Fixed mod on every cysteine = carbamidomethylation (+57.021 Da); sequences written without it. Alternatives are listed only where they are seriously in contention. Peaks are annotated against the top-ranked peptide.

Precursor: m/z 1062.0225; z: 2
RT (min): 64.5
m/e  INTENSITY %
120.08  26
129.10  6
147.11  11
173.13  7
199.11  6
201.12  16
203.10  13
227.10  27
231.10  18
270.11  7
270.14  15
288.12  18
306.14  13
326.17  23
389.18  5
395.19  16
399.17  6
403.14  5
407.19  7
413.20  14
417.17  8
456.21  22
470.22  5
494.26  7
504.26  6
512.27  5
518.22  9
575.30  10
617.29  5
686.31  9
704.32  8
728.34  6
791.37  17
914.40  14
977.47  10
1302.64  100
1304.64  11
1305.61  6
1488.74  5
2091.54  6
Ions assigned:
147.11 y1 +K
504.26 y4 +DIE
575.30 y5 +A
791.37 y7 +TD
977.47 y9 +SV
1302.64 y12 +PEV
1488.74 y14 +SV
231.10 b2 +TE
288.12 b3 +G
129.10 y1-H2O
270.11 b3-H2O
417.17 b4-H2O
518.22 b5-H2O
617.29 b6-H2O
704.32 b7-H2O
203.10 a2
173.13 internal TV-CO
199.11 internal PE-CO
201.12 internal TV
227.10 internal PE
306.14 internal GFT
326.17 internal VPE
403.14 internal TDAD
413.20 internal SVPE
512.27 internal PEVSV
120.08 imm. F
Best match: TEGFTVSVPEVSVTDADIEK
Reliability: 90%
Formula: C92H147N21O36 | Monoisotopic mass: 2122.0318 Da | Share of listed intensity explained: 74% | Cleavages seen: 9 of 19 | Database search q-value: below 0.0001 | Order not fixed by the main ion series: T1-E2, F4-V6, S7-V8, P9-V11, S12-V13, T14-D15, D17-E19

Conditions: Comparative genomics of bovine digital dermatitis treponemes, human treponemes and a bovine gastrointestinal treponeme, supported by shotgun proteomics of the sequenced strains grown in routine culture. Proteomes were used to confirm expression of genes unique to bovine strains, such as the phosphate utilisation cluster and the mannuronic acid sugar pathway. The sample: material: cell pellet. Peptides were generated by digestion with trypsin. The measurements were made on Q Exactive.